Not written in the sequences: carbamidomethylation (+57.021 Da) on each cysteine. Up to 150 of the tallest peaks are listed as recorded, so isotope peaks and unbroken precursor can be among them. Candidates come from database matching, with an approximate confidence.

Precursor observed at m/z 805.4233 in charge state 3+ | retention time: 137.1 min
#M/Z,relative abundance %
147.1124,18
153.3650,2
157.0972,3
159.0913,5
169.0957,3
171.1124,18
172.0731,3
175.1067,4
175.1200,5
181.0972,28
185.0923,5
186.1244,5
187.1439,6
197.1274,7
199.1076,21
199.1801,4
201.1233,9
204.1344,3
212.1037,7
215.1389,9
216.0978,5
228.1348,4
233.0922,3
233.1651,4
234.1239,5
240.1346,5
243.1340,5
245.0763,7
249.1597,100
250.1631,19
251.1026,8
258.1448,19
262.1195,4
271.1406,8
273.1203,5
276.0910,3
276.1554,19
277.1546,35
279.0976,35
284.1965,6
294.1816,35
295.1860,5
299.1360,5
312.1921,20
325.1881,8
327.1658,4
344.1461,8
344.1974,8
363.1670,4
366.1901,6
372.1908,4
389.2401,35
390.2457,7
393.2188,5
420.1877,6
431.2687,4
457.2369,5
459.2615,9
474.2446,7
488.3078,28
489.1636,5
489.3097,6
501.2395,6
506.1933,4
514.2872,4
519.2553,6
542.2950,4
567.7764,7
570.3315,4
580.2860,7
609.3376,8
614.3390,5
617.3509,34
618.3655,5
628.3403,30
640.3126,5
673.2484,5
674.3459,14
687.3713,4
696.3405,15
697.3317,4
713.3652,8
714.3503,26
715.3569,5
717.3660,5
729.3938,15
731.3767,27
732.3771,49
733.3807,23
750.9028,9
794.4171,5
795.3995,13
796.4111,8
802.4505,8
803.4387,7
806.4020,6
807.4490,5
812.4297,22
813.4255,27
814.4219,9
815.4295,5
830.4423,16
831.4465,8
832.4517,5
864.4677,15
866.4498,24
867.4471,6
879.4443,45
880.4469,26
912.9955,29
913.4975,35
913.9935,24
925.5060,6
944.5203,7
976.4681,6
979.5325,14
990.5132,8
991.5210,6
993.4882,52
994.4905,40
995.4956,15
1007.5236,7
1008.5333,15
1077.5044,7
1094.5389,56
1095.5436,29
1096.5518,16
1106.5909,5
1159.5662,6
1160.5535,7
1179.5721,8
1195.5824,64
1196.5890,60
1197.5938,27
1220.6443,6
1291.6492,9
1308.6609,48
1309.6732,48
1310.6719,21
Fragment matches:
147.1124	y1
276.1554	y2
389.2401	y3
488.3078	y4
617.3509	y5
732.3771	y6
879.4443	y7
993.4882	y8
1094.5389	y9
1195.5824	y10
1308.6609	y11
277.1546	b2
1007.5236	b9
1106.5909	b10
258.1448	y2-H2O
976.4681	y8-NH3
1077.5044	y9-NH3
1291.6492	y11-NH3
570.3315	b5-H2O
249.1597	a2
157.0972	int GV
171.1124	int PT-CO
172.0731	int NG
181.0972	int PT-H2O
187.1439	int TI-CO
197.1274	int TI-H2O
199.1076	int PT
215.1389	int TI
216.0978	int TN
234.1239	int NF-CO
243.1340	int LE
245.0763	int DE
262.1195	int NF
271.1406	int NGV
273.1203	int TNG
294.1816	int LPT-H2O
312.1921	int LPT
344.1461	int DEV
363.1670	int FTN
372.1908	int TNGV
420.1877	int FTNG
459.2615	int PTIF
674.3459	int PTIFTN
250.1631	a2 iso1
295.1860	int LPT-H2O iso1
390.2457	y3 iso1
489.3097	y4 iso1
733.3807	y6 iso1
880.4469	y7 iso1
994.4905	y8 iso1
995.4956	y8 iso2
1095.5436	y9 iso1
1096.5518	y9 iso2
1196.5890	y10 iso1
1197.5938	y10 iso2
1309.6732	y11 iso1
1310.6719	y11 iso2
Suggested sequence: YLPTIFTNGVITTNFDEVLEK (almost certain)
Modifications: none | Molecular formula: C112H172N24O35 | Precursor mass error: +2.6 ppm | Backbone bonds with an ion: 13 of 20 | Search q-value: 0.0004 | Measured neutral mass: 2413.248 Da

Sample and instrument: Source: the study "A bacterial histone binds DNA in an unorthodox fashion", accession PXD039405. Recorded for this sample: organism: Bdellovibrio bacteriovorus; material: cells; extract: whole cell extract; method: Q Exactive, HCD, 120 min gradient. For digestion, trypsin was used. Ion dissociation was performed by HCD.